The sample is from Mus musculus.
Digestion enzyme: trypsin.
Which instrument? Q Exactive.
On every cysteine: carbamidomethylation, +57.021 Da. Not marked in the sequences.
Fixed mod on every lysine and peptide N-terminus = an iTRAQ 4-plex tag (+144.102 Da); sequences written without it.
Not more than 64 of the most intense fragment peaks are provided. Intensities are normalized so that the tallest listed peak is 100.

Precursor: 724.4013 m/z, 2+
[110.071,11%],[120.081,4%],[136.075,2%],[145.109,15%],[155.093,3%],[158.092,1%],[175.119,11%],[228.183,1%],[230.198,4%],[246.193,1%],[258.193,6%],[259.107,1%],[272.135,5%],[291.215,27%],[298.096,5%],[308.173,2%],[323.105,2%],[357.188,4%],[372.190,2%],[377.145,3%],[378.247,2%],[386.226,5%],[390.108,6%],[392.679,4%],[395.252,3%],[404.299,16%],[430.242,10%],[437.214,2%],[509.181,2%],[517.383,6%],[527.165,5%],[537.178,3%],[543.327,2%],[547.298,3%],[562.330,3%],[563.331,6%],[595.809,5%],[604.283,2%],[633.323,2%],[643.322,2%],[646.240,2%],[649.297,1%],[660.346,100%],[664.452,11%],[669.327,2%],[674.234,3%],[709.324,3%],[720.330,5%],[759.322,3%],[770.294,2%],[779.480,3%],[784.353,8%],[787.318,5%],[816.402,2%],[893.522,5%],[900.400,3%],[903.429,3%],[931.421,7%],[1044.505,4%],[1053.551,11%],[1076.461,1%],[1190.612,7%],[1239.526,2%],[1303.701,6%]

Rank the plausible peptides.
  IHCNDFLIK: high, 99%

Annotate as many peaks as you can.
y(1)	291.215
y(2)	404.299
y(3)	517.383
y(4)	664.452
y(5)	779.480
y(6)	893.522
y(7)	1053.551
y(8)	1190.612
y(8)(2+)	595.809
b(1)	258.193
b(2)	395.252
b(4)	669.327
b(5)	784.353
b(5)(2+)	392.679
b(6)	931.421
b(7)	1044.505
a(1)	230.198
a(6)	903.429
NDF internal	377.145
CND internal	390.108
HCND internal	527.165
CNDF internal	537.178
H immonium	110.071
F immonium	120.081
tag ion	145.109

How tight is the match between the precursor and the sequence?
The expected m/z is 724.4021, making the error -1.1 ppm.

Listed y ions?
y1, y2, y3, y4, y5, y6, y7 and y8.

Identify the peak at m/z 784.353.
The m/z 784.353 peak is b(5), meaning the first 5 residues (IHCND), charge 1+.

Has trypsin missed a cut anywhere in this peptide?
Missed cleavages: none.